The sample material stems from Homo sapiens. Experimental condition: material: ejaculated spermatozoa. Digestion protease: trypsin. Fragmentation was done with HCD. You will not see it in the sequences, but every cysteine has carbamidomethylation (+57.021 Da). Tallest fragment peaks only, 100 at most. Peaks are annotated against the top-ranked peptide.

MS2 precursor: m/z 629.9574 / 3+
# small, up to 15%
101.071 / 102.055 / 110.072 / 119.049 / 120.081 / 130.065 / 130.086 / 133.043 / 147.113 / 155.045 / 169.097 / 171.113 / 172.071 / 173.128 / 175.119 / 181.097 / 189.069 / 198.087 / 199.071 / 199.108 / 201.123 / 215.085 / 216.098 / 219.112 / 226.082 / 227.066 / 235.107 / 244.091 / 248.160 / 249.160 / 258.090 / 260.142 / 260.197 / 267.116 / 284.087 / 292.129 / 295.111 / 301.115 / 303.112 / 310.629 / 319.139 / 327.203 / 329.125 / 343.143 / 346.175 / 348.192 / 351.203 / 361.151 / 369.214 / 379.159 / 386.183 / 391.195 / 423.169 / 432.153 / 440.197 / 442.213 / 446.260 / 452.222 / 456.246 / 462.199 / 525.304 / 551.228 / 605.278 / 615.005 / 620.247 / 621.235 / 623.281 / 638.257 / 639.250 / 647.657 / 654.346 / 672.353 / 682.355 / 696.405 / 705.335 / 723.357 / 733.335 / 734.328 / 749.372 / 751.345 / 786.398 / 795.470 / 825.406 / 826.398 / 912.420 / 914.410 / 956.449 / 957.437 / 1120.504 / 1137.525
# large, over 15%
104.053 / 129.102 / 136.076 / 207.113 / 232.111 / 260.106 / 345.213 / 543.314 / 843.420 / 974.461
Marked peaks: Imm-Q at 101.071, Imm-E at 102.055, Imm-M at 104.053, y1-H2O at 129.102, y1-NH3 at 130.086, a1 at 133.043, Imm-Y at 136.076, y1 at 147.113, int. PT-CO at 171.113, int. GN at 172.071, int. SL-CO at 173.128, int. PT-H2O at 181.097, int. MG at 189.069, int. QS-H2O at 198.087, int. PT at 199.108, int. SL at 201.123, int. QS at 216.098, int. NE-H2O at 226.082, a2 at 232.111, int. NE at 244.091, y2 at 248.160, b2 at 260.106, int. YM-CO at 267.116, int. YQ at 292.129, int. YM at 295.111, int. GNE at 301.115, int. MGN at 303.112, y3-H2O at 327.203, y3 at 345.213, int. YQS-H2O at 361.151, int. YQS at 379.159, int. VYQ at 391.195, b3 at 423.169, int. MGNE at 432.153, y4 at 446.260, y5-H2O at 525.304, y5 at 543.314, b4 at 551.228, b5-H2O at 620.247, b5-NH3 at 621.235, b5 at 638.257, y6-H2O at 654.346, y6 at 672.353, b6-H2O at 733.335, b6 at 751.345, y7 at 786.398, y8-H2O at 825.406, y8-NH3 at 826.398, y8 at 843.420, b7 at 914.410, y9-H2O at 956.449, y9-NH3 at 957.437, y9 at 974.461, y10-NH3 at 1120.504, y10 at 1137.525
Candidate peptides:
1. CVYQSLYMGNEPTPTK | 0.99
Monoisotopic mass: 1886.8543 Da; Protein: A-kinase anchor protein 3 (AKAP3, O75969); Organism: Homo sapiens